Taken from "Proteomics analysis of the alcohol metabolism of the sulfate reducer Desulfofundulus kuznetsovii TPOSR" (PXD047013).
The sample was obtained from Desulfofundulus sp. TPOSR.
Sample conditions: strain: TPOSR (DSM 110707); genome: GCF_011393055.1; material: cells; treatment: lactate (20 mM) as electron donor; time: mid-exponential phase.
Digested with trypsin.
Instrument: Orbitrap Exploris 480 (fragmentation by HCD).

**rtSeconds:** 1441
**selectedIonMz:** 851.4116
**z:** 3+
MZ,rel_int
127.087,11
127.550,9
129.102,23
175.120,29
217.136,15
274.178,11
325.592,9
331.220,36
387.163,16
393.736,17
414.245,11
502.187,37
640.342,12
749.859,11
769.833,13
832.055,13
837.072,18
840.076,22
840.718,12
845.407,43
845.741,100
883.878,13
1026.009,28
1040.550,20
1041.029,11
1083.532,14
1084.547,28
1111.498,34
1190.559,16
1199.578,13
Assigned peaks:
  175.120 y1
  331.220 y2
  393.736 y7(2+)
  640.342 y11(2+)
  1026.009 y18(2+)
  1083.532 y19(2+)
  387.163 b3
  502.187 b4
  769.833 b13(2+)
  883.878 b15(2+)
  1111.498 b20(2+)
  845.407 parent-18(3+)
  845.741 parent-17(3+)
Potential peptides:
1. RDDDATHSPMFHQVEGLAVDRR 90%
PTMs: none; Monoisotopic mass: 2551.1986 Da; Explained intensity: 61%; Protein match: Phenylalanine--tRNA ligase alpha subunit (pheS, A0A1M6F6U9); Protein positions: 199-220